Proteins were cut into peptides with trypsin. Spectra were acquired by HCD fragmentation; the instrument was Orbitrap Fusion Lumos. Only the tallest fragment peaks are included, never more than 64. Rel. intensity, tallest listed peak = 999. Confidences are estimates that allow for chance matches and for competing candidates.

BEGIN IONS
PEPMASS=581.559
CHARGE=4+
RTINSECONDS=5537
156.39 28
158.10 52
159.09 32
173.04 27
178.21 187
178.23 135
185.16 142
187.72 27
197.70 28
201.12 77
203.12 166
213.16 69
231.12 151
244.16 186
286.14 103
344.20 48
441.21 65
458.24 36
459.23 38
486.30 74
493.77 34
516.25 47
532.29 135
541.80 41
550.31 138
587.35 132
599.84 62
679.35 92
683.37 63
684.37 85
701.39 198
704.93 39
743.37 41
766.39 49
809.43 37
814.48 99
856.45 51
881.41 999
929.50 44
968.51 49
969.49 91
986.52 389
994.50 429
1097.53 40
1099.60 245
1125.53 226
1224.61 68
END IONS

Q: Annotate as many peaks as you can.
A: 244.16 y2 +PK, 486.30 y3 +K[+114.0429], 587.35 y4 +T, 701.39 y5 +N, 814.48 y6 +I, 929.50 y7 +D, 986.52 y8 +G, 493.77 y8^2, 1099.60 y9 +L, 550.31 y9^2, 599.84 y10^2 +V, 532.29 b4, 679.35 b5 +F, 766.39 b6 +S, 881.41 b7 +D, 441.21 b7^2, 994.50 b8 +I, 1125.53 b9 +M, 1224.61 b10 +V, 684.37 y5-NH3, 968.51 y8-H2O, 969.49 y8-NH3, 185.16 int VL-CO, 203.12 int MV-CO, 213.16 int VL, 231.12 int MV, 286.14 int LGD, 459.23 int DIMV

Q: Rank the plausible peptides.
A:
1. FRIDFSDIMVLGDINTK[+114.0429]PK, probability 0.99

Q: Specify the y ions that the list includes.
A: y2, y3, y4, y5, y6, y7, y8, y9 and y10.

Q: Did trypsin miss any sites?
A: The chain stayed uncut after R2, which makes 1.